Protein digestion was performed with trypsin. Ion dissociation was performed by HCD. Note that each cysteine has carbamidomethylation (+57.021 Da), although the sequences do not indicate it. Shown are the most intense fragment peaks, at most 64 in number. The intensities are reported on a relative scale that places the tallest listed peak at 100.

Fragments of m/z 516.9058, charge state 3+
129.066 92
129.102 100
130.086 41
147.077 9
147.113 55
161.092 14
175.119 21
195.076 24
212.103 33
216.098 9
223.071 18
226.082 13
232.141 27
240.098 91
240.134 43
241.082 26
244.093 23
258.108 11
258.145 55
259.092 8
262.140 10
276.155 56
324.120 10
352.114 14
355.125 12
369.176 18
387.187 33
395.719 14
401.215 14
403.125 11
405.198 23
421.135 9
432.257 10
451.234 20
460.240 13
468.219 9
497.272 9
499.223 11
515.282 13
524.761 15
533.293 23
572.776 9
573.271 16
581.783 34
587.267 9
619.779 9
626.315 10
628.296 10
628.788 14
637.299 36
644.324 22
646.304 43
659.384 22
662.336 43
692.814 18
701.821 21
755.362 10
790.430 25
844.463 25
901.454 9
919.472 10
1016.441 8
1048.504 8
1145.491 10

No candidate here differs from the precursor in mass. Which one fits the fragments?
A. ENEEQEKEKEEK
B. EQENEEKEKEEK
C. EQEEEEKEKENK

B
b and y ions matched: 10 for A, 13 for B and 4 for C.

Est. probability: 99%
Assignments:
* 129.10 = y1-H2O+
* 130.09 = y1-NH3+
* 147.11 = y1+
* 216.10 = internal-EN-CO
* 226.08 = internal-EN-H2O
* 240.10 = b2-H2O+
* 241.08 = b2-NH3+
* 244.09 = internal-EN
* 258.11 = b2+
* 258.15 = y2-H2O+
* 259.09 = internal-EE
* 276.16 = y2+
* 387.19 = y3-H2O+
* 395.72 = y6++
* 405.20 = y3+
* 451.23 = y7-H2O++
* 460.24 = y7++
* 515.28 = y4-H2O+
* 524.76 = y8++
* 533.29 = y4+
* 572.78 = y9-H2O++
* 573.27 = y9-NH3++
* 581.78 = y9++
* 637.30 = y10-H2O++
* 644.32 = y5-H2O+
* 646.30 = y10++
* 662.34 = y5+
* 701.82 = y11-NH3++
* 790.43 = y6+
* 901.45 = y7-H2O+
* 919.47 = y7+